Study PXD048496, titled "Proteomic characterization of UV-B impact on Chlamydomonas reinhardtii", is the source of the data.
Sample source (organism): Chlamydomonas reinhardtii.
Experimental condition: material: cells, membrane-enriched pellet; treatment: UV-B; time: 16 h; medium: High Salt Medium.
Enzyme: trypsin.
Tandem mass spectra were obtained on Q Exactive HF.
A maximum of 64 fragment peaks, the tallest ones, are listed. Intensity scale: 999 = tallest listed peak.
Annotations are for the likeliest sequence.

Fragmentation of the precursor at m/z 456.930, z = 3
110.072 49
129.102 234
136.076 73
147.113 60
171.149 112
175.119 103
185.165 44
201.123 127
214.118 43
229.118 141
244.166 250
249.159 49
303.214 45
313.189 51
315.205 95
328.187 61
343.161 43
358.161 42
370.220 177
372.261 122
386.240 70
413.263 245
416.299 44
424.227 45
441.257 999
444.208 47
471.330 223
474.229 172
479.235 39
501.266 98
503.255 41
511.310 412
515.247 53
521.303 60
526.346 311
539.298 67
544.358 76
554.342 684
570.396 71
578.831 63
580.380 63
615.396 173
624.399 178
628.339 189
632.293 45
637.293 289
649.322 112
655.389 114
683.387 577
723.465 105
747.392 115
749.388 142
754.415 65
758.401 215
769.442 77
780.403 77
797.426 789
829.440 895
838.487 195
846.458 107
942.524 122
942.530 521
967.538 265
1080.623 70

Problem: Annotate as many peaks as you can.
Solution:
mz,ion
147.113,y1
315.205,y3
386.240,y4
501.266,y5
758.401,y7
829.440,y8
942.524,y9
521.303,y10(2+)
328.187,b3
129.102,y1-H2O
201.123,y2-NH3
171.149,a2

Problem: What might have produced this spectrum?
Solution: VVEVIAEKDAPAK
Conf.: 0.98
Probably co-isolated: RVNALENVVKPK (3+), giving y2 244.166, b3 370.220, y3 372.261, b4 441.257, y4 471.330, b5 554.342, y5 570.396, b6 683.387, b7 797.426